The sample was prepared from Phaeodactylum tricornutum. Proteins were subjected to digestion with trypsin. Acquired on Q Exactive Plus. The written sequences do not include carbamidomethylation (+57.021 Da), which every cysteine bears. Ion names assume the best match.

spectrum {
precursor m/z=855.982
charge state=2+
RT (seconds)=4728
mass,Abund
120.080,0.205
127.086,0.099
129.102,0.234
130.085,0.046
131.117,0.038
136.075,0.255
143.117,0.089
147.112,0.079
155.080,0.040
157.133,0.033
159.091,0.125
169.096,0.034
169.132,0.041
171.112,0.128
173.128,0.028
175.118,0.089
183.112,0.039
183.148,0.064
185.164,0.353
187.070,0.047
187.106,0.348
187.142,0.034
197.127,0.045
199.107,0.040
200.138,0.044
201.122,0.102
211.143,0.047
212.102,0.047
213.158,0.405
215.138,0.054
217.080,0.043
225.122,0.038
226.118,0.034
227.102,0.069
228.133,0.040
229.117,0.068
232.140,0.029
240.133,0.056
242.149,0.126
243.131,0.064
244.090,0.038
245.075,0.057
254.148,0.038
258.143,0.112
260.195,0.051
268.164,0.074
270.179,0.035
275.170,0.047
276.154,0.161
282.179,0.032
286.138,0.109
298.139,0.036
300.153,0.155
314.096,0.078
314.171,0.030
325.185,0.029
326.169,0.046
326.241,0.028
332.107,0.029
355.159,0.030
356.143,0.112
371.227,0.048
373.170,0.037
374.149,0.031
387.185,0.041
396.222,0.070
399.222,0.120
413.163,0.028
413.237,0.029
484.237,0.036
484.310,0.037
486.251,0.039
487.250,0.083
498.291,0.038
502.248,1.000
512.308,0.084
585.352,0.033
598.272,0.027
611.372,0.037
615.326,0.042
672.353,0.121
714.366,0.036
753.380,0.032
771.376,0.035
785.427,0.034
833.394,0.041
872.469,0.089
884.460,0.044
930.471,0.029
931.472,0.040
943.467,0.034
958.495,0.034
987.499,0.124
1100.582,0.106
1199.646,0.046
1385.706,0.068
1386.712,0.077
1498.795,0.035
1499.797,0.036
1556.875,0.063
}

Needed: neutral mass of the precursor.
1709.949 Da, obtained as 2 × (m/z − 1.00728).

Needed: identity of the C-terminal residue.
K (lysine).

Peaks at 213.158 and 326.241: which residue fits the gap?
Here the gap is 113.083, a match for leucine or isoleucine (L/I) with its residue mass of 113.084.

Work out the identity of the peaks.
y1 +K (147.112), y2 +E (276.154), y4 +PE (502.248), y5 +I (615.326), y6 +G (672.353), y8 +SL (872.469), y9 +D (987.499), y10 +L (1100.582), y11 +V (1199.646), y13 +GE (1385.706), y14 +I (1498.795), b2 +LV (213.158), b3 +I (326.241), b5 +GE (512.308), b6 +V (611.372), y1-H2O (129.102), y1-NH3 (130.085), y2-H2O (258.143), y3-H2O (387.185), y4-H2O (484.237), a2 (185.164), a5 (484.310), internal GIP (268.164), internal VIG (270.179), internal GEV (286.138), internal IGE (300.153), internal PEE (356.143), internal SLGI (371.227), internal DSLG (373.170), internal VIGE (399.222), y13 isotope (1386.712), y14 isotope (1499.797)

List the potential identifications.
LVIGEVLDSLGIPEEK
P(correct): 99%

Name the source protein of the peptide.
histidine--tRNA ligase (PTTT1_LOCUS37120, A0A8J9TT07), residues 240 to 255.

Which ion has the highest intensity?
That's y4 at m/z 502.248, in other words the last 4 residues (PEEK), charge 1+.

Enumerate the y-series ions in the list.
y1, y2, y4, y5, y6, y8, y9, y10, y11, y13 and y14.

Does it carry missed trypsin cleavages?
Zero.